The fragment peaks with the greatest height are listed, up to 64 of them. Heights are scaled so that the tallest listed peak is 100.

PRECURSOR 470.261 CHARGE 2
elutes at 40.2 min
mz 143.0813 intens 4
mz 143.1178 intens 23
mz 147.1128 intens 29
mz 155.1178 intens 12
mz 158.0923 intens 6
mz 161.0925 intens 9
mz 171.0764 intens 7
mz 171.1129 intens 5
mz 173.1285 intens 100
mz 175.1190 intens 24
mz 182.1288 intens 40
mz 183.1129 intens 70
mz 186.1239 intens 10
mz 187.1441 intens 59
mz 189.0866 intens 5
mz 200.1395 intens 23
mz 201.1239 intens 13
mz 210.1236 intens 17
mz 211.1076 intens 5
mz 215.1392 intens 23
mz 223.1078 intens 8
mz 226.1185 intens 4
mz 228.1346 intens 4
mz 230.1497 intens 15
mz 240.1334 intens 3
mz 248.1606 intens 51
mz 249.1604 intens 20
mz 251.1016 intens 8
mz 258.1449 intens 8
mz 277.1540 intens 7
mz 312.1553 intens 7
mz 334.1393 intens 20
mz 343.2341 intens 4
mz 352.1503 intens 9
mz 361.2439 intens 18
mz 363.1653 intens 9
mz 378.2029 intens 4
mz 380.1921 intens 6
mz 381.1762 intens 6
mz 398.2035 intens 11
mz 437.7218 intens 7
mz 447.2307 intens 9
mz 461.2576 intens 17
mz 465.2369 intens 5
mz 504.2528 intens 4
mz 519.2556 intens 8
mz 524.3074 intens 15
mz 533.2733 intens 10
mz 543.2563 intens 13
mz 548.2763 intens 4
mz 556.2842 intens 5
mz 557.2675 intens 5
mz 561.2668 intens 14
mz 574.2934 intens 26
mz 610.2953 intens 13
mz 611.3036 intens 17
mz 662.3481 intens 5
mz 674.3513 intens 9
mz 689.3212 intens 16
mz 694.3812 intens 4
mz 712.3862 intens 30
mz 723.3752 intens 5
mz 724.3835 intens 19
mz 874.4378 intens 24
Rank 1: QVTSYLTK 99%
Modified residues: none | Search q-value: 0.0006 | Precursor neutral mass: 938.507 Da
Matched peaks:
mz,ion
248.16,y2
712.39,y6
147.11,y1
200.14,a2
334.14,int. TSY-H2O
361.24,y3
461.26,precursor-H2O(2+)
210.12,b2-H2O
230.15,y2-H2O
524.31,y4
561.27,b5-H2O
398.20,b4-H2O
352.15,int. TSY
674.35,b6-H2O
312.16,b3-NH3
465.24,int. TSYL
211.11,b2-NH3
343.23,y3-H2O
228.13,b2
694.38,y6-H2O
378.20,int. YLT

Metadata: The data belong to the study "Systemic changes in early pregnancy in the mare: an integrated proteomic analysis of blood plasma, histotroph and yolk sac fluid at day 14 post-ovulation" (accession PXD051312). This sample is of Equus caballus origin. Proteins were proteolysed with trypsin. The data were collected using HCD fragmentation.